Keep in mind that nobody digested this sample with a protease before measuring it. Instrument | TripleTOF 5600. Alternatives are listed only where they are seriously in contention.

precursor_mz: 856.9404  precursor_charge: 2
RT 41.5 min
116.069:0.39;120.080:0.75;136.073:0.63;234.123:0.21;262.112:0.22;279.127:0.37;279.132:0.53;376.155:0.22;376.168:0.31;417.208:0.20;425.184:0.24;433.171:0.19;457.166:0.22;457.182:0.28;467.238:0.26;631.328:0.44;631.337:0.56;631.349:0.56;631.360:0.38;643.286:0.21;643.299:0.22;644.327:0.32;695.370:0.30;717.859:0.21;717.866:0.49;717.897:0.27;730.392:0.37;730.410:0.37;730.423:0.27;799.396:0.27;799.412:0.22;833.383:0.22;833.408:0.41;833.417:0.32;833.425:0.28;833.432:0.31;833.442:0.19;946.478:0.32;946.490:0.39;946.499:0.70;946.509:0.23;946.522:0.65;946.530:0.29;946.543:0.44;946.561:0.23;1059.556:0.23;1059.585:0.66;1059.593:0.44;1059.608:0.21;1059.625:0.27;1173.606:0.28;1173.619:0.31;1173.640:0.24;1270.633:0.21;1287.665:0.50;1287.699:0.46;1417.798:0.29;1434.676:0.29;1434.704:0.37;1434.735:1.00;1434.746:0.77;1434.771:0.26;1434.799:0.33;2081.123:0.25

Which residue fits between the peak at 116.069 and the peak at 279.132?
Gap: 163.063 | Match: tyrosine (Y) | Residue mass: 163.063

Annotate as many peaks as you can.
116.069 y1 +P; 279.132 y2 +Y; 631.337 b7; 730.410 b8 +V; 833.417 b9 +C; 417.208 b9++; 946.499 b10 +L; 1059.585 b11 +L; 1173.640 b12 +N; 1287.665 b13 +N; 644.327 b13++; 1434.746 b14 +F; 717.866 b14++; 799.412 b15++ +Y; 1270.633 b13-NH3; 376.155 internal NNF; 425.184 internal NFY; 120.080 Imm-F; 136.073 Imm-Y

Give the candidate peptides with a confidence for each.
KSGTASVVCLLNNFYP [99%]

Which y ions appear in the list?
y1 and y2.

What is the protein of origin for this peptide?
Immunoglobulin kappa constant (IGKC, P01834), residues 19 to 34; number of other genes with the same peptide: 1.